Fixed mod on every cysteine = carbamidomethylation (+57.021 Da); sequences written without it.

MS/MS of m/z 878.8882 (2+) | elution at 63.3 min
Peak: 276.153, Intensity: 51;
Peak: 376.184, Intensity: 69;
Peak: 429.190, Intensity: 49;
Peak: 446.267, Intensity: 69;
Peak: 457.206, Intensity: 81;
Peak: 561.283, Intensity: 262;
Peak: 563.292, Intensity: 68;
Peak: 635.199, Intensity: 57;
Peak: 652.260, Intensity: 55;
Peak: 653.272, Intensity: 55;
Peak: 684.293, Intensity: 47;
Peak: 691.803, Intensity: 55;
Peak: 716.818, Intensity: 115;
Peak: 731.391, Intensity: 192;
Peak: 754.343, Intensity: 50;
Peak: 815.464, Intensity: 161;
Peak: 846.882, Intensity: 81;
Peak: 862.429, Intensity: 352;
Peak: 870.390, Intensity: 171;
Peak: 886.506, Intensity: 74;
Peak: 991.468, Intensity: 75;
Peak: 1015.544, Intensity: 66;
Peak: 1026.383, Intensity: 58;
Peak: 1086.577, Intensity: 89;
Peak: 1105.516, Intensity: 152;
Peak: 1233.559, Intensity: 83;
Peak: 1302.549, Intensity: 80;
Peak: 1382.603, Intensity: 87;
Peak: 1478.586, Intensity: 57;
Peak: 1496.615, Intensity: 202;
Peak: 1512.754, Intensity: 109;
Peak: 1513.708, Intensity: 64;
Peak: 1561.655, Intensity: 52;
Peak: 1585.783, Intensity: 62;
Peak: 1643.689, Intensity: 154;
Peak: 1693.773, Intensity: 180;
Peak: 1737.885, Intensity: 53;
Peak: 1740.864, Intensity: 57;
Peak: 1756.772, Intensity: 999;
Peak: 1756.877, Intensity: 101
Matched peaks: y_2 276.153 | y_5 561.283 | y_7 731.391 | y_8 862.429 | y_9 991.468 | y_10 1105.516 | y_13 1496.615 | y_14 1643.689 | b_3 376.184 | b_5 652.260 | b_8 1026.383 | prec-CH4SO²⁺ 846.882 | prec 1756.772
Call: LFDM[Oxidation]ENEMGIDAVEK (confidence 0.99)
Modified residues: oxidation on M4 | Error: -4.4 ppm | Share of listed intensity explained: 55% | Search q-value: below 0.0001 | Protein: Complement C4B (Chido/Rodgers blood group) (c4b, A0A8D0CMF4) | Measured neutral mass: 1755.762 Da | Stretches of unproven order: M4-E5, G9-I10, D11-V13, E14-K15

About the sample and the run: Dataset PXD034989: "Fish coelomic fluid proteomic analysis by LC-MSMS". The proteins underwent trypsin digestion. The instrument was timsTOF Pro.